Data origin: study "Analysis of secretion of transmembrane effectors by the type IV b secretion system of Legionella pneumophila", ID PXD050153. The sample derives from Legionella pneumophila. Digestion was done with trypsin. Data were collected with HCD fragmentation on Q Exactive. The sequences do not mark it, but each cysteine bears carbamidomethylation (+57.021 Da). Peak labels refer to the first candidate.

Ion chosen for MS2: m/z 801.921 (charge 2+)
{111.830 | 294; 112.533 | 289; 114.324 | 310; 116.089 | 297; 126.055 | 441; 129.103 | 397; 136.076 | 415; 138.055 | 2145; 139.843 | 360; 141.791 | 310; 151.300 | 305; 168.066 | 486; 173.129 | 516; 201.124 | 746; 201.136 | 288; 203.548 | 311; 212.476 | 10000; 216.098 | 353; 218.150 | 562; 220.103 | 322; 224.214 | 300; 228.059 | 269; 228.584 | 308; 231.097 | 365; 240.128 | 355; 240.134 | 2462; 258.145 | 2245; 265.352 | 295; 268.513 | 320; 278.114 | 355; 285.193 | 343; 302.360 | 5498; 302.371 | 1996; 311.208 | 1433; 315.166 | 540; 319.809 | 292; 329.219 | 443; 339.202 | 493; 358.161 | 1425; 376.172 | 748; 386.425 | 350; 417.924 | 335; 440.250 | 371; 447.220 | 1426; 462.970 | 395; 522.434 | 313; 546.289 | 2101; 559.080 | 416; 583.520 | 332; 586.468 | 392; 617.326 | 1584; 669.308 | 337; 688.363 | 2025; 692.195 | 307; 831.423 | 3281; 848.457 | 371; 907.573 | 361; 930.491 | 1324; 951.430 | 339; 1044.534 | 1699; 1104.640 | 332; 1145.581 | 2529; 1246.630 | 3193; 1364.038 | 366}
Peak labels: {"218.15": "y2+ +AK", "447.22": "y4+ +ND", "546.29": "y5+ +V", "617.33": "y6+ +A", "688.36": "y7+ +A", "831.42": "y8+ +E(me)", "930.49": "y9+ +V", "1044.53": "y10+ +N", "1145.58": "y11+ +T", "1246.63": "y12+ +T", "258.15": "b3+ +VGT", "201.12": "y2-NH3+", "315.17": "y3-H2O+", "240.13": "b3-H2O+", "339.20": "b4-H2O+", "440.25": "b5-H2O+", "129.10": "a2+", "216.10": "int(TN)"}
Interpretation: VGTVTTNVE(me)AAVNDAK - 90%
Monoisotopic mass: 1601.8261 Da | Explained intensity: 43% | Cleavages seen: 11 of 15 | Taxon: Legionella pneumophila | Measured neutral mass: 1601.827 Da